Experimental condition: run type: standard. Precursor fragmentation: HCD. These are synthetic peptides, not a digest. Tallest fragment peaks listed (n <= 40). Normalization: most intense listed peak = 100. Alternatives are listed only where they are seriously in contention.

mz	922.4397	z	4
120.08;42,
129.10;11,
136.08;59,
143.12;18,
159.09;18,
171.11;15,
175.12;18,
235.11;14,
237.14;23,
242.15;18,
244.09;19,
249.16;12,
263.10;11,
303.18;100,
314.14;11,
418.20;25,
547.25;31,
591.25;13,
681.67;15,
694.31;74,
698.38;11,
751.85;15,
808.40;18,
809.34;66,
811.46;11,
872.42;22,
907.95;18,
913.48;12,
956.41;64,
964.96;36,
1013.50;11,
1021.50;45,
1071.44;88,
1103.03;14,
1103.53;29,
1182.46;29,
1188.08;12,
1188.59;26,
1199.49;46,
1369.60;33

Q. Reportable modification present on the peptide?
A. Yes, it carries carbamidomethylation on C10.

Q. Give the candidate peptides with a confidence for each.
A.
1. VHKFWLTEDC[Carbamidomethyl]WLQANLYLGLQDFDFEDQR, very strong

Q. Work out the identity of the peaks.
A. 120.08 -> immonium F | 136.08 -> immonium Y | 143.12 -> LG-CO internal | 159.09 -> immonium W | 171.11 -> LG internal | 175.12 -> y1 | 235.11 -> DF-CO internal | 237.14 -> b2 | 242.15 -> LQ internal | 244.09 -> QD internal | 263.10 -> DF internal | 303.18 -> y2 | 314.14 -> QAN internal | 418.20 -> y3 | 547.25 -> y4 | 591.25 -> y9-H2O++ | 694.31 -> y5 | 698.38 -> b5 | 751.85 -> b11++ | 808.40 -> b12++ | 809.34 -> y6 | 811.46 -> b6 | 872.42 -> b13++ | 907.95 -> b14++ | 956.41 -> y7 | 964.96 -> b15++ | 1021.50 -> b16++ | 1071.44 -> y8 | 1103.03 -> b17++ | 1103.53 -> b17++ iso1 | 1182.46 -> y9-NH3 | 1188.08 -> b19++ | 1188.59 -> b19++ iso1 | 1199.49 -> y9 | 1369.60 -> y11

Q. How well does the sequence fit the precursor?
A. Theory gives m/z 922.4398; the error is then -0.1 ppm.

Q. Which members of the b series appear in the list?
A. b2, b5, b6, b11, b12, b13, b14, b15, b16, b17 and b19.